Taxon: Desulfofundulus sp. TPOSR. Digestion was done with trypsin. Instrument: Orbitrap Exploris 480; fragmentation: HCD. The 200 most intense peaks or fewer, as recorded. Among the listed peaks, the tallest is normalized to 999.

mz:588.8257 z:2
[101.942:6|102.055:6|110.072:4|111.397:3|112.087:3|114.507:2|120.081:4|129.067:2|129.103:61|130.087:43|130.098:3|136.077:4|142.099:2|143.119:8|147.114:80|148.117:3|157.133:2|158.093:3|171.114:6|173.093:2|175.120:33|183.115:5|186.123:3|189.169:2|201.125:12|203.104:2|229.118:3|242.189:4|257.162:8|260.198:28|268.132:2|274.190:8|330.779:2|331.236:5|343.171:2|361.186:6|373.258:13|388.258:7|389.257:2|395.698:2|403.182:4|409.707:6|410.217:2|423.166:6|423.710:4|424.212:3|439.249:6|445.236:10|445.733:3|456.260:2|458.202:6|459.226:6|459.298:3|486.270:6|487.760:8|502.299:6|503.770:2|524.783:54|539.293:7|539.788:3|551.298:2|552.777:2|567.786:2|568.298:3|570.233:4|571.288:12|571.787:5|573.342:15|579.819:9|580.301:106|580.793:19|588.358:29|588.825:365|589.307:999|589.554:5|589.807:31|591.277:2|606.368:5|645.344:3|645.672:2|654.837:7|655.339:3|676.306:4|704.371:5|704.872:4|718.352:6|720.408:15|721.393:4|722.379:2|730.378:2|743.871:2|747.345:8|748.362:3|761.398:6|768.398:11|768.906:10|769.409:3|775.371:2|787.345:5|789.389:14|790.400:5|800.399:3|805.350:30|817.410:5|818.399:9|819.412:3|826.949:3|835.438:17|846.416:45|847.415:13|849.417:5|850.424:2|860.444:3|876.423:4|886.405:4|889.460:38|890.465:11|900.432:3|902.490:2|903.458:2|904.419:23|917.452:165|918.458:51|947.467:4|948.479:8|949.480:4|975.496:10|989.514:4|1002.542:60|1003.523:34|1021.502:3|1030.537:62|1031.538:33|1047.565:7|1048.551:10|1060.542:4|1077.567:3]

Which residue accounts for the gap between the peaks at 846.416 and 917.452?
The distance between the peaks is 71.036, which fits the residue mass of alanine (A), 71.037.

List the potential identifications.
VAERDFAGAIK, 0.99

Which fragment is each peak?
y1 at 147.114, y2 at 260.198, y3 at 331.236, y4 at 388.258, y5 at 459.298, y6 at 606.368, y7 at 721.393, y8(2+) at 439.249, y9(2+) at 503.770, y10 at 1077.567, y10(2+) at 539.293, b2 at 171.114, b4 at 456.260, b5 at 571.288, b6 at 718.352, b7 at 789.389, b8 at 846.416, b8(2+) at 423.710, b9 at 917.452, b9(2+) at 459.226, b10 at 1030.537, y1-H2O at 129.103, y1-NH3 at 130.087, y2-H2O at 242.189, y7-NH3 at 704.371, y9-NH3 at 989.514, y10-NH3 at 1060.542, b9-NH3 at 900.432, a2 at 143.119, a7 at 761.398, a9 at 889.460, a10 at 1002.542, precursor-H2O(2+) at 579.819, precursor-NH3(2+) at 580.301, precursor(2+) at 588.825, int. AG at 129.067, immonium E at 102.055, immonium R-NH3 at 112.087, immonium F at 120.081, y1 iso1 at 148.117, b8(2+) iso1 at 424.212, b8 iso1 at 847.415, a9 iso1 at 890.465, b9 iso1 at 918.458, b10 iso1 at 1031.538

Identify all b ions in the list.
b2, b4, b5, b6, b7, b8, b9 and b10.